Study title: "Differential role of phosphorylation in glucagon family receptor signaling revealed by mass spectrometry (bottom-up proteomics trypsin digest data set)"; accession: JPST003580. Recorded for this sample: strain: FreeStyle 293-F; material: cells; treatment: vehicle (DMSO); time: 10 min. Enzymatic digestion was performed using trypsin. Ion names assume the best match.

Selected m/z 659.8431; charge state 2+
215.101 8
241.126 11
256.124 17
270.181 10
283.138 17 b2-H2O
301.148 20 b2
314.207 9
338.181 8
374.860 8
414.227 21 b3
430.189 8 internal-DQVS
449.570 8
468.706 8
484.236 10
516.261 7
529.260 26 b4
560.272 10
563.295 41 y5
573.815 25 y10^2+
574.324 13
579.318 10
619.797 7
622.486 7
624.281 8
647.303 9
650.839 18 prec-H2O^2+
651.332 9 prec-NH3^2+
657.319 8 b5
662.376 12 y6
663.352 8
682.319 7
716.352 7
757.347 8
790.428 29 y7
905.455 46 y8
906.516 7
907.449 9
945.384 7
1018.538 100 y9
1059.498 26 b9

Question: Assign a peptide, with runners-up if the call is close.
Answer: (cam)-DKLDQVSSEIK
Probability: 0.90
Lower-ranked matches: none in contention

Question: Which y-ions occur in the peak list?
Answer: y5, y6, y7, y8, y9 and y10.

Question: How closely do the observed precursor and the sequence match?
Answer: That is an error of -4.5 ppm, since the calculated m/z is 659.8461.

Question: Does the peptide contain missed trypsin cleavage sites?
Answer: 1, on the C-terminal side of K2.

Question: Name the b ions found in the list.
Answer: b2, b3, b4, b5 and b9.